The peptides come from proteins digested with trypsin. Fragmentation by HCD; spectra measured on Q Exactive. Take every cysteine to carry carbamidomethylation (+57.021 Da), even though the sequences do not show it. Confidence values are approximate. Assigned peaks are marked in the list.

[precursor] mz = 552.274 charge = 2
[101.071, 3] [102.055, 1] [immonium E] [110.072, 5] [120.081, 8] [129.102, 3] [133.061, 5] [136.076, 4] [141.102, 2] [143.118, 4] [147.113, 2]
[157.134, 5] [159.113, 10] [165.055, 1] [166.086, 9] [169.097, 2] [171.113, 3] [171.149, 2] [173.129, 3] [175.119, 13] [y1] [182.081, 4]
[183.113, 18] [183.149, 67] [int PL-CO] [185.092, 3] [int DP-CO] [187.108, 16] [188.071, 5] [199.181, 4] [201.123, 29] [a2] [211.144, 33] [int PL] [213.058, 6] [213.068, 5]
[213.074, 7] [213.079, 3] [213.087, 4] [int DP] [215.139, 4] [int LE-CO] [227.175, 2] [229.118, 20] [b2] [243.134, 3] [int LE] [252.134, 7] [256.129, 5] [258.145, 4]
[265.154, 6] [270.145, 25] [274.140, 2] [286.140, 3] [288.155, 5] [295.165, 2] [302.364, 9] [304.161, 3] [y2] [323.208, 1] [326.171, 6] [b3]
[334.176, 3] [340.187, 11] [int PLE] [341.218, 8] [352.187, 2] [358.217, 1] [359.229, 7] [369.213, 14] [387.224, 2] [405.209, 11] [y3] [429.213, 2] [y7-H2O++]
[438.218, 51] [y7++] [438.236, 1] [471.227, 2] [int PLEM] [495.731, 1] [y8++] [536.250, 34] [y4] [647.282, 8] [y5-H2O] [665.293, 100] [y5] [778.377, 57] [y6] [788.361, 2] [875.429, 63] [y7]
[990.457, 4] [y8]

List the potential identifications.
{"LDPLEMTER": 0.99}

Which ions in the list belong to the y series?
y1, y2, y3, y4, y5, y6, y7 and y8.